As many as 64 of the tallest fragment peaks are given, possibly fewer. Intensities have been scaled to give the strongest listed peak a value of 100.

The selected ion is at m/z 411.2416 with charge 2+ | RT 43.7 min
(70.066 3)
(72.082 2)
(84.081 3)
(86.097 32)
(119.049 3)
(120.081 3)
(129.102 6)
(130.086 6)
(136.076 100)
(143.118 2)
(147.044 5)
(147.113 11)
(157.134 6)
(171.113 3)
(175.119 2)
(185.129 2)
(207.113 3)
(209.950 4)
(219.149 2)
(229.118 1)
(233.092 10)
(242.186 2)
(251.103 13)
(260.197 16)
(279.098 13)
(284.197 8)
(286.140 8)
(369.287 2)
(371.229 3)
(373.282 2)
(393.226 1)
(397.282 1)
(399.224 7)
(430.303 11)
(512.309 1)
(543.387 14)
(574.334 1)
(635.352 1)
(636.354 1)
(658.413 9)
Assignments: 136.076: Imm-Y, 86.097: Imm-L/I, 260.197: y2, 543.387: y5, 251.103: a2, 279.098: b2, 430.303: y4, 147.113: y1, 658.413: y6, 284.197: int(LGI), 286.140: int(DLG), 399.224: int(DLGI), 129.102: y1-H2O, 130.086: y1-NH3, 84.081: Imm-K-NH3, 171.113: int(LG), 143.118: int(LG-CO), 242.186: y2-H2O, 373.282: y3, 229.118: int(DL), 397.282: int(LGIL)
Call: YDLGILK
Estimated confidence: 0.99
Calculated mass: 820.4695 Da
Mass error: -1.0 ppm
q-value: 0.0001
Observed mass: 820.469 Da
Residues the ladder does not order: none

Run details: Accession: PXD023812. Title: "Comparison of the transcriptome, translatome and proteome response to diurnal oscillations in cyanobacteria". This one is from Synechocystis sp. PCC 6803 substr. GT-I. Experimental condition: strain: PCC 6803 substrain GT-I; material: cells; medium: BG-11; setting: turbidostat photobioreactor, artificial day-night light regime, 7% CO2. Digestion: trypsin. Instrument: Q Exactive HF; fragmentation: HCD.